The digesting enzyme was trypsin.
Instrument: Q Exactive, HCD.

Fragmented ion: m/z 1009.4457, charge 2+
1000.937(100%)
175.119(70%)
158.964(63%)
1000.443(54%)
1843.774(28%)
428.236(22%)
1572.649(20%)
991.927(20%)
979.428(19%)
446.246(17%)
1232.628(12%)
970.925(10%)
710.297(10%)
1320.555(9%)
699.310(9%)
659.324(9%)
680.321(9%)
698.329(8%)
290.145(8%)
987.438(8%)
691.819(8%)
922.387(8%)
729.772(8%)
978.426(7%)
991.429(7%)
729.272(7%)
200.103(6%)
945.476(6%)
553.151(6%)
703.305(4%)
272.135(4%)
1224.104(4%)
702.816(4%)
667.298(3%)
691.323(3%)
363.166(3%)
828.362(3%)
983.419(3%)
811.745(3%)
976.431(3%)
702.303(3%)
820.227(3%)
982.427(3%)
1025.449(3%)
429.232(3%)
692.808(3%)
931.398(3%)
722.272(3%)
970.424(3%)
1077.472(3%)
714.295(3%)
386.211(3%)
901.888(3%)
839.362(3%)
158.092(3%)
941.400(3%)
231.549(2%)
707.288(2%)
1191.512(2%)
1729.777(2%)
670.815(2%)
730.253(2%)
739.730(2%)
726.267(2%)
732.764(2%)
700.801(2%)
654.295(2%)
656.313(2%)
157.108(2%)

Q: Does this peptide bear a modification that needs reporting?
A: Negative.

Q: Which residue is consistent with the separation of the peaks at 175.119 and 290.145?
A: The gap equals 115.026 and corresponds to aspartate (D), which has a residue mass of 115.027.

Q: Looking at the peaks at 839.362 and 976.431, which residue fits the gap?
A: Difference 137.069, in line with histidine (H) (residue mass 137.059).

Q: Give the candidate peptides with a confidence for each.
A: AQYYGQQHTGGEHDRDR
Estimated confidence: 99%
Other contenders: none found

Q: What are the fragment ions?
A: [(1000.937, "prec-NH3(2+)"), (175.119, "y1"), (1000.443, "prec-H2O(2+)"), (1843.774, "b16"), (428.236, "y3-H2O"), (1572.649, "b14"), (446.246, "y3"), (1320.555, "b12"), (680.321, "y5-H2O"), (698.329, "y5"), (290.145, "y2"), (922.387, "b16(2+)"), (200.103, "b2"), (272.135, "y2-H2O"), (363.166, "b3"), (828.362, "y14(2+)"), (976.431, "b8"), (1025.449, "y9-NH3"), (1077.472, "b9"), (839.362, "b7"), (158.092, "y1-NH3"), (1191.512, "b11"), (654.295, "y11(2+)"), (157.108, "y1-H2O")]

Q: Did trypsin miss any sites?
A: Total missed: 1 (after R15).